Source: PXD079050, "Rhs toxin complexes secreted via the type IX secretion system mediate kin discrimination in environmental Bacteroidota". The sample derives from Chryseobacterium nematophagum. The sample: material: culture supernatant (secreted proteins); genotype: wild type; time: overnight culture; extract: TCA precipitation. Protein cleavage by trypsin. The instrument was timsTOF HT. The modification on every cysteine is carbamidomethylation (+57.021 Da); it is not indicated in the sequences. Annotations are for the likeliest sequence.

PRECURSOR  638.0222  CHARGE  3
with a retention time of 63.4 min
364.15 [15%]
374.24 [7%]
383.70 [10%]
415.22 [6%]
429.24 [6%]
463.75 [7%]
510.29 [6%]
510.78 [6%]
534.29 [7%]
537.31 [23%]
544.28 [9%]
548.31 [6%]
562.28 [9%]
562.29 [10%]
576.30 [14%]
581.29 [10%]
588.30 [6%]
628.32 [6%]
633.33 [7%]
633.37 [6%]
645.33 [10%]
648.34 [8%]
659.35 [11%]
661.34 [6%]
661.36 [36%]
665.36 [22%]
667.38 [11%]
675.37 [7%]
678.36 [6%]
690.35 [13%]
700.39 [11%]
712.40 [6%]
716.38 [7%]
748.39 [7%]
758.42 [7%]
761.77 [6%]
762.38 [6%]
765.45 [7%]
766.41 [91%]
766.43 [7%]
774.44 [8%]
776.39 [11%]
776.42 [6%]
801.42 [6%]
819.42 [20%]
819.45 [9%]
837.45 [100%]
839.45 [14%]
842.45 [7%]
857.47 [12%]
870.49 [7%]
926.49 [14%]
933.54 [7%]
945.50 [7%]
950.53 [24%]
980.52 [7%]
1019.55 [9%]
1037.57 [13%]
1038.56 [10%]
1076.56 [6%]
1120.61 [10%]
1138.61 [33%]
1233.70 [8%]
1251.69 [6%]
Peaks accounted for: 374.24 = y3, 383.70 = y6 2+, 429.24 = internal SEVL, 510.78 = y9-NH3 2+, 537.31 = y4, 544.28 = b5-H2O, 562.29 = b5, 648.34 = y5-NH3, 661.36 = b6, 665.36 = y5, 667.38 = y12-NH3 2+, 748.39 = y6-H2O, 766.41 = y6, 774.44 = b7, 819.42 = y7-H2O, 837.45 = y7, 857.47 = y15 2+, 950.53 = y8, 1019.55 = y9-H2O, 1037.57 = y9, 1120.61 = y10-H2O, 1138.61 = y10, 1233.70 = y11-H2O, 1251.69 = y11
Matches:
1. VVFSEVLTSLATQYNLK, secure, 99%
Molecular formula: C88H142N20O27
Precursor mass error: +4.9 ppm
Explained intensity: 60%
Backbone bonds with an ion: 11 of 16
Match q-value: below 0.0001
Protein: DegT/DnrJ/EryC1/StrS family aminotransferase (D1632_03530, A0A3M7LEC1)
Protein's organism: Chryseobacterium nematophagum
Stretches of unproven order: F3-E5, N15-K17